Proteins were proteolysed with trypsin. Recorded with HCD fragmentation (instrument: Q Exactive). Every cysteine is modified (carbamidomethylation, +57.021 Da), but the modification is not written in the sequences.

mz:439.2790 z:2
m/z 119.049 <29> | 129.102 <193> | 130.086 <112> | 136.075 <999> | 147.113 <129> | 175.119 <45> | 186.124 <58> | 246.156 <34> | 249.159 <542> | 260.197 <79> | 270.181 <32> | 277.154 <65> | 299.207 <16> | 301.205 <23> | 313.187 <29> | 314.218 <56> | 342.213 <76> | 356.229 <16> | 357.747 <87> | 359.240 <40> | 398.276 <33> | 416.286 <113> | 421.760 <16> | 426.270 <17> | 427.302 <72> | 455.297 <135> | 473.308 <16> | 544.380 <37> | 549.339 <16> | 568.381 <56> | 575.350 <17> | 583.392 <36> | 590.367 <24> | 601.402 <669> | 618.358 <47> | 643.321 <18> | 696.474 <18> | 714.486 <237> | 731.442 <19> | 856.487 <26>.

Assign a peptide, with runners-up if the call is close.
* YLGKGVLK (prob. 99%)

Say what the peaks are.
129.102,y(1)-H2O
130.086,y(1)-NH3
136.075,Y immonium
147.113,y(1)
186.124,internal GK
249.159,a(2)
260.197,y(2)
270.181,internal GVL
277.154,b(2)
299.207,internal LGK
301.205,y(6)++
342.213,internal GKGV
356.229,internal LGKG
357.747,y(7)++
398.276,y(4)-H2O
416.286,y(4)
544.380,y(5)
590.367,a(6)
601.402,y(6)
618.358,b(6)
714.486,y(7)
731.442,b(7)